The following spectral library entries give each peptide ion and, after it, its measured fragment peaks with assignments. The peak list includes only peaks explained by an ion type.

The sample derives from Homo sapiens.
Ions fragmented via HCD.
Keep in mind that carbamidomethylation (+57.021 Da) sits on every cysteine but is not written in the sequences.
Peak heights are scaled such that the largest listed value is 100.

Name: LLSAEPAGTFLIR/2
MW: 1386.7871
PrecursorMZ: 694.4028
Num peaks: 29
120.081 8 immonium F
131.082 2 internal SA-CO
159.077 9 internal SA
169.098 2 internal PA
173.129 14 internal LS-CO
175.119 8 y1
183.113 2 internal LS-H2O
199.181 26 a2
201.087 2 internal AE
201.124 9 internal LS
227.176 16 b2
270.109 2 internal SAE-H2O
288.119 11 internal SAE
288.204 2 y2
296.197 5 b3-H2O
314.207 8 b3
367.234 7 b4-H2O
401.204 12 internal LSAE
437.762 12 y8^2
486.291 4 a5
496.278 2 b5-H2O
514.289 3 b5
548.352 2 y4
706.426 7 y6
874.515 100 y8
985.539 2 y9-H2O
1003.556 14 y9
1074.600 10 y10
1161.630 29 y11
Certainty: 99%